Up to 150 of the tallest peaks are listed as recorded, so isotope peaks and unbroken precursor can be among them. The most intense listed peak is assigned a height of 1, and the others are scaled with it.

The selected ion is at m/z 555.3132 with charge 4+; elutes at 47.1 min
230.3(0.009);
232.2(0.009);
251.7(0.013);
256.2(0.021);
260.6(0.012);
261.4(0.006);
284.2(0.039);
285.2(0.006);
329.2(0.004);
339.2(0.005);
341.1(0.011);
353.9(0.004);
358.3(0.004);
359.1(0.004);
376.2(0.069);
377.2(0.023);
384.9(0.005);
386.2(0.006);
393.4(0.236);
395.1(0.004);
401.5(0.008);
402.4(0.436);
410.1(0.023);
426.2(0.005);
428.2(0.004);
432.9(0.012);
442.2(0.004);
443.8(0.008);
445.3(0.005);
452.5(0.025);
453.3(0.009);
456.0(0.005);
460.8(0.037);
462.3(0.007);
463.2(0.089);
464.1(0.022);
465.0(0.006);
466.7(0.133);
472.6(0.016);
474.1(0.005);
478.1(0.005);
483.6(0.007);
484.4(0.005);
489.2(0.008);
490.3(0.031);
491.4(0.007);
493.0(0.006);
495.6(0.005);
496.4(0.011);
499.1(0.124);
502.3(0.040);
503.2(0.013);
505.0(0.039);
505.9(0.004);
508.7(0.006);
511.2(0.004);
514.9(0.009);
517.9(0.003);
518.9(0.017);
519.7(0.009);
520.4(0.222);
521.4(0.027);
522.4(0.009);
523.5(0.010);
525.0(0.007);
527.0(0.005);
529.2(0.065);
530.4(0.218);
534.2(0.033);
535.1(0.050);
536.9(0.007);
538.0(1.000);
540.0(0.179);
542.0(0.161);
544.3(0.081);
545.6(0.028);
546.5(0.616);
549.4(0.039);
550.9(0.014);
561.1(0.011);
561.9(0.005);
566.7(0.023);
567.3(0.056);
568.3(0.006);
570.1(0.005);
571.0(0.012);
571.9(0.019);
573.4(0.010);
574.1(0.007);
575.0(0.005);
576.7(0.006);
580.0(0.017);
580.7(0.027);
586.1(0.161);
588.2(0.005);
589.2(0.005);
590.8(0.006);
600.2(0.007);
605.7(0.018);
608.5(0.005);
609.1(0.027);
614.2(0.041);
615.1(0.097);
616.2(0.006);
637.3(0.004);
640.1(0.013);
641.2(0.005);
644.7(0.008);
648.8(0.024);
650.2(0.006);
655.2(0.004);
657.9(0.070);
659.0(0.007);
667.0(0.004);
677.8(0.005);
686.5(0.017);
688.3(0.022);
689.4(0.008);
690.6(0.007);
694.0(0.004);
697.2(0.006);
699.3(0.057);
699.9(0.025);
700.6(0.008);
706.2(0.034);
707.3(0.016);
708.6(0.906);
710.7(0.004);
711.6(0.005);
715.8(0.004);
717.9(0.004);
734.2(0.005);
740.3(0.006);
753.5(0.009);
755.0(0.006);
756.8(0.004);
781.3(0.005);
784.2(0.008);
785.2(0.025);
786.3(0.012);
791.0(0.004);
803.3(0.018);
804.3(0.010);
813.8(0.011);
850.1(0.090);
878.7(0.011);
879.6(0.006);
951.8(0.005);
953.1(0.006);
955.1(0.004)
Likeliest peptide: [TMT6plex]-EVDEK[TMT6plex]PASTPWGSK[TMT6plex]
Probability correct: 0.99
Chemical formula: C91[13C]12H163N20[15N]3O30; Calculated mass: 2217.2250 Da; Mass error: -0.6 ppm; Share of listed intensity explained: 35%; Bond coverage: 7 of 13; Species: Mus musculus
Marked peaks:
- b(9)²⁺, 708.6
- y(5)²⁺, 402.4
- y(3), 520.4
- b(5)²⁺, 530.4
- b(11)²⁺, 850.1
- y(2), 463.2
- b(8)²⁺, 657.9
- y(1), 376.2
- b(7)²⁺, 614.2
- y(3)-H2O, 502.3
- y(3) 13C, 521.4
- y(1) 13C, 377.2
- y(4)-H2O, 688.3
- y(2) 13C, 464.1
- y(3)-H2O 13C, 503.2
- y(4)-H2O 13C, 689.4

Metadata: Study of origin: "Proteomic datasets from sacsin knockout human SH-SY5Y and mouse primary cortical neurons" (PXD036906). Organism of origin: Mus musculus. The protease used was trypsin. Tandem mass spectra were obtained by CID. Expect fragment mass errors of up to 0.5 m/z.